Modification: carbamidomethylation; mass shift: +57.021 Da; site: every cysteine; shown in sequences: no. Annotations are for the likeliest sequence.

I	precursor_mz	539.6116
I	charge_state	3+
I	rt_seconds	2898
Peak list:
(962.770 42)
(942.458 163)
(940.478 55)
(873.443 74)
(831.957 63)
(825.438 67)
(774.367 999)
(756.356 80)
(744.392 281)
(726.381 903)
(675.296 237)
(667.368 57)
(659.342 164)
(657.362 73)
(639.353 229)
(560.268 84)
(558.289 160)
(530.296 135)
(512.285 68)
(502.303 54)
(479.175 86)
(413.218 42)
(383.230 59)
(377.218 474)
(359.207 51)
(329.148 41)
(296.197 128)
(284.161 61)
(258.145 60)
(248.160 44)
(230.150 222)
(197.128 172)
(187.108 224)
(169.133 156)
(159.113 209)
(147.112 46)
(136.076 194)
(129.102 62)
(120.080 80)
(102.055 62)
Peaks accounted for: 102.06 imm(E) | 120.08 imm(F) | 129.10 y1-H2O | 136.08 imm(Y) | 147.11 y1 | 159.11 int VS-CO | 169.13 a2 | 187.11 int VS | 197.13 b2 | 230.15 y2-H2O | 248.16 y2 | 284.16 int PVS | 296.20 b3 | 377.22 y3-H2O | 383.23 b4 | 479.18 int SFED | 502.30 a5 | 512.29 b5-H2O | 530.30 b5 | 558.29 y4 | 560.27 int PVSFE | 639.35 y5-H2O | 657.36 y5 | 659.34 b6 | 675.30 int PVSFED | 726.38 y6-H2O | 744.39 y6 | 756.36 b7-H2O | 774.37 b7 | 825.44 y7-H2O | 873.44 b8 | 940.48 y8-H2O | 942.46 b9-H2O
Potential peptides:
  VPVSFEDVSVYFTK, probability 0.90
  PVVSFEDVSVYFTK, probability 0.05
Two adjacent residues could be the other way round.
Calculated mass: 1615.8134 Da; Bonds covered: 11 of 13

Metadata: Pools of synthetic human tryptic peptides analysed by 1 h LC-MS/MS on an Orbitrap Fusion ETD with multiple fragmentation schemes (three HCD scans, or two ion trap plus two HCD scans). The sample: run type: standard. The fragmentation method was HCD. Sample: chemically synthesised peptides.